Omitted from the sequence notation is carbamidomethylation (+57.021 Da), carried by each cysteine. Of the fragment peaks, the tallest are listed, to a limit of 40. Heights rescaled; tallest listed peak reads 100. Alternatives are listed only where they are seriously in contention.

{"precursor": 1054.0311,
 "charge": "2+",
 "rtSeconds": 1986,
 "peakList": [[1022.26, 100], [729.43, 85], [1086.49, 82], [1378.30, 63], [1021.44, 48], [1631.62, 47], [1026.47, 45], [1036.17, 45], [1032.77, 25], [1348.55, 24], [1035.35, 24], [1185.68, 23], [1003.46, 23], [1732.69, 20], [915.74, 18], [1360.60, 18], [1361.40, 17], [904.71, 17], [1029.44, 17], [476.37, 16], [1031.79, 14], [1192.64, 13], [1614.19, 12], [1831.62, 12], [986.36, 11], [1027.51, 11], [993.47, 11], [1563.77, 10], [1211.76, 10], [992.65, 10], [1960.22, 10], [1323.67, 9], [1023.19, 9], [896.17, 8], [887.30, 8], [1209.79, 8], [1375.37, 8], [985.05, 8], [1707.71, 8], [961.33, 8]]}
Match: NALTGSSQYVGNWPGVTVEK (0.99)
Elemental formula: C93H143N25O31 | Calculated monoisotopic mass: 2106.0382 Da | Share of listed intensity explained: 58% | Bond coverage: 12 of 19 | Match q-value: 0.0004 | Neutral mass: 2106.048 Da
Identified fragments: 729.43 y7 | 1086.49 y10 | 1378.30 b13 | 1021.44 b10 | 1631.62 b16 | 1348.55 y12 | 1185.68 y11 | 1003.46 b10-H2O | 1732.69 b17 | 1360.60 b13-H2O | 1361.40 b13-H2O iso1 | 1029.44 y9 | 476.37 y4 | 1192.64 b12 | 1831.62 b18 | 993.47 a10 | 1563.77 y14 | 896.17 y17-H2O++ | 1707.71 y16 | 961.33 y18++

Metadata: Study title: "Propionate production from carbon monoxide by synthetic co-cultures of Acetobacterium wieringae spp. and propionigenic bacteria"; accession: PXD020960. Organisms in this study: Acetobacterium wieringae and Anaerotignum neopropionicum DSM 3847. Experimental condition: strain: Acetobacterium wieringae strain JM + Anaerotignum neopropionicum DSM 3847; material: cell pellet; treatment: carbon monoxide with 20 mM acetate; medium: basal medium with 1 mM formate, 0.1 g/L yeast extract, 20 mM acetate, CO/N2/CO2 (50:30:20) headspace; time: day 4; extract: SDS lysate, in-gel trypsin digest; fraction: gel slice 2. Enzyme used for proteolysis: trypsin. Instrument: LTQ Orbitrap; fragmentation: CID. Fragment m/z values are accurate only to about 0.5.